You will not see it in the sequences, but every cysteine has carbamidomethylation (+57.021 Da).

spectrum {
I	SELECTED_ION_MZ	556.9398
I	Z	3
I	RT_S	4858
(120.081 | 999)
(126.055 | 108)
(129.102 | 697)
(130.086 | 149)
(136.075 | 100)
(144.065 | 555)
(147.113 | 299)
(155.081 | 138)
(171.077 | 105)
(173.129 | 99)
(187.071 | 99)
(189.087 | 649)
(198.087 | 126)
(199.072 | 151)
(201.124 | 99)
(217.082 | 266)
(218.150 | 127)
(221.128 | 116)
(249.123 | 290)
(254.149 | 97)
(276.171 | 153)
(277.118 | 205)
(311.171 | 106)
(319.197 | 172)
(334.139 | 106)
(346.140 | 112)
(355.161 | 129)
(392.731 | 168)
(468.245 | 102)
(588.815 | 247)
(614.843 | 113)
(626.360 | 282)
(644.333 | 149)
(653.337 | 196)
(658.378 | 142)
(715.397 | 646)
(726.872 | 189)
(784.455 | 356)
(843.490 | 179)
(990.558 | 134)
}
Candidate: DTFEGEFKGPIETAK
Certainty: confident, 99%
PTMs: none; Elemental formula: C75H113N17O26; Precursor mass error: -4.0 ppm; Cleavages seen: 10 of 14; Source protein: E1 ubiquitin-activating enzyme (DPMN_121144, A0A9D4JP70); Residues whose order the peaks leave open: D1-T2, G5-E6, P10-E12
Peaks accounted for:
ion	m/z
imm F	120.081
y1-H2O	129.102
y1-NH3	130.086
y1	147.113
GP internal	155.081
EG internal	187.071
a2	189.087
b2-H2O	199.072
y2-NH3	201.124
b2	217.082
y2	218.150
TF-CO internal	221.128
TF internal	249.123
FK internal	276.171
FE internal	277.118
y3	319.197
FEG internal	334.139
b3-H2O	346.140
y11++	588.815
y12-H2O++	644.333
y12++	653.337
y6	658.378
y7	715.397
y13++	726.872
y8	843.490
y9	990.558

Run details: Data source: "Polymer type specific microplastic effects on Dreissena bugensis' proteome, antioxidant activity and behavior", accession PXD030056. Organism of origin: Dreissena rostriformis bugensis. Quagga mussels (Dreissena bugensis) were exposed for nine days to microplastic particles of polyamide, polyethylene terephthalate, polystyrene or polylactic acid, or to ground mussel shell as a natural particle control. Behaviour, antioxidant enzyme activity and the digestive gland proteome were compared between exposure groups. Recorded for this sample: material: digestive gland. Proteolysis: trypsin. These spectra were measured on Q Exactive HF-X.